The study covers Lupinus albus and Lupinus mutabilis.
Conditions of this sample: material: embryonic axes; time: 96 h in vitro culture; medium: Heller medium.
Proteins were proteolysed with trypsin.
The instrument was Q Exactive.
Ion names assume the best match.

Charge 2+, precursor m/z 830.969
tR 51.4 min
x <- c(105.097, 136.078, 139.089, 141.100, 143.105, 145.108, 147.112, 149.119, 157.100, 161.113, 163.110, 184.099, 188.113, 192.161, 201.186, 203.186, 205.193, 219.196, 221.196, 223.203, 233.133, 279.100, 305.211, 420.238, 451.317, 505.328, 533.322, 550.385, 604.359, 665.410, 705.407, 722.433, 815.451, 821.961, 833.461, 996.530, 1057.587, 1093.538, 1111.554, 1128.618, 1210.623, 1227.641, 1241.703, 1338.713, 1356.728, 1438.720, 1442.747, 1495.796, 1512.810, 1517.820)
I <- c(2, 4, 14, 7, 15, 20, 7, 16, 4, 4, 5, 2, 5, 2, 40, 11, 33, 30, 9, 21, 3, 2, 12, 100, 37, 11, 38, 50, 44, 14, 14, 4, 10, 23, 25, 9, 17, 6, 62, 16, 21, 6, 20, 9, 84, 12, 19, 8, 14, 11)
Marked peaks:
| m/z | ion |
|---|---|
| 451.317 | y1 |
| 550.385 | y2 |
| 665.410 | y3 |
| 1057.587 | y6 |
| 1128.618 | y7 |
| 1241.703 | y8 |
| 420.238 | b1 |
| 533.322 | b2 |
| 604.359 | b3 |
| 705.407 | b4 |
| 833.461 | b5 |
| 996.530 | b6 |
| 1111.554 | b7 |
| 1210.623 | b8 |
| 815.451 | b5-H2O |
| 1093.538 | b7-H2O |
| 505.328 | a2 |
| 821.961 | p-H2O++ |
| 305.211 | cleaved tag |
ID: (+304.21)-DLATQYDVK(+304.21)
Reliability: 99%
Formula: C60[13C]14H121N17[15N]2O23 | Bond coverage: 8 of 8 | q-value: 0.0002 | Source protein: Protein disulfide-isomerase (Lalb_Chr08g0241351, A0A6A5M8V8) | Measured neutral mass: 1659.923 Da | Residues whose order the peaks leave open: none